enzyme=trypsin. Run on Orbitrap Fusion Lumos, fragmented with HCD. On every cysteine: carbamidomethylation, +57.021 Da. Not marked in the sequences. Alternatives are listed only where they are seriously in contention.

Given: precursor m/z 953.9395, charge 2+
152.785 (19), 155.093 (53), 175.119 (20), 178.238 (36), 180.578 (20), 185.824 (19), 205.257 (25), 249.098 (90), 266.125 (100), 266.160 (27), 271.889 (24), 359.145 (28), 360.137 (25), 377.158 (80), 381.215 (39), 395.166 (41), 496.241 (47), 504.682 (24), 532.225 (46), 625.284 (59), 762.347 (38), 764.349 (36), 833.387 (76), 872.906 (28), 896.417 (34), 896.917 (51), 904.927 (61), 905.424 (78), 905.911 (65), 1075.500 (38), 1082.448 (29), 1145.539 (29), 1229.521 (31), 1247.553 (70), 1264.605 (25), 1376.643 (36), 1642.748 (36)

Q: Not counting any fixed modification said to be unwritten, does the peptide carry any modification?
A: No, none.

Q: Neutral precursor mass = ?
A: 1905.864 Da [(m/z − 1.00728) × 2].

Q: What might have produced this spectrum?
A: HQEHKGEIDAHEDSFK, very high, 99%

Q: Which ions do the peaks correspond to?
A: b2-NH3 249.098, b2 266.125, internal-HK 266.160, b3-H2O 377.158, y3 381.215, b3 395.166, y4 496.241, b4 532.225, y5 625.284, y6 762.347, y7 833.387, b10 1145.539, y11 1247.553, b11-H2O 1264.605

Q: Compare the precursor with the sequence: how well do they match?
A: The calculated m/z is 953.9376, so the error is +2.0 ppm.